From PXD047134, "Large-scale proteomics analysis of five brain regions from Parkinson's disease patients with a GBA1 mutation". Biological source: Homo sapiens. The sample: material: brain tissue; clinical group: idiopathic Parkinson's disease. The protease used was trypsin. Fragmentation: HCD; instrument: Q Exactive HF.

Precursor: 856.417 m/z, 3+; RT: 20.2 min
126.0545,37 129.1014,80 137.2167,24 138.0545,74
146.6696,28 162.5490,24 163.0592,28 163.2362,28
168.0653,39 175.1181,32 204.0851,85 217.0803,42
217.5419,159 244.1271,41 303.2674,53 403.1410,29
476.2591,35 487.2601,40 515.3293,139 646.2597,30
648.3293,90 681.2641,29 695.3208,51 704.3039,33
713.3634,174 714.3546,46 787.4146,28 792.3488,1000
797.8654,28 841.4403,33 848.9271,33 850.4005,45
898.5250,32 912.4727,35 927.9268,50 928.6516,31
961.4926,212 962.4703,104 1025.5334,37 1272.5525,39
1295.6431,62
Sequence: SEGEDKPQSEGKPASQAKPESQPR
Confidence: strong, 90%
Not ruled out: none in contention
Modified residues: none | Monoisotopic mass: 2566.2259 Da | Intensity explained: 30% | Backbone bonds with an ion: 11 of 23 | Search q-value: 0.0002 | From protein: Transcription elongation factor A protein-like 5 (TCEAL5, Q5H9L2)
Interpreted peaks:
126.0545,37[unknown] 129.1014,80[unknown] 137.2167,24[unknown] 138.0545,74[unknown]
146.6696,28[unknown] 162.5490,24[unknown] 163.0592,28[unknown] 163.2362,28[unknown]
168.0653,39[unknown] 175.1181,32[y(1)+] 204.0851,85[unknown] 217.0803,42[b(2)+]
217.5419,159[unknown] 244.1271,41[unknown] 303.2674,53[unknown] 403.1410,29[b(4)+]
476.2591,35[unknown] 487.2601,40[y(4)+] 515.3293,139[unknown] 646.2597,30[b(6)+]
648.3293,90[y(12)++] 681.2641,29[unknown] 695.3208,51[unknown] 704.3039,33[unknown]
713.3634,174[y(6)+] 714.3546,46[unknown] 787.4146,28[unknown] 792.3488,1000[unknown]
797.8654,28[unknown] 841.4403,33[y(7)+] 848.9271,33[y(16)++] 850.4005,45[parent-H2O+++]
898.5250,32[unknown] 912.4727,35[y(8)+] 927.9268,50[b(18)++] 928.6516,31[unknown]
961.4926,212[y(18)++] 962.4703,104[unknown] 1025.5334,37[y(19)++] 1272.5525,39[b(12)+]
1295.6431,62[y(12)+]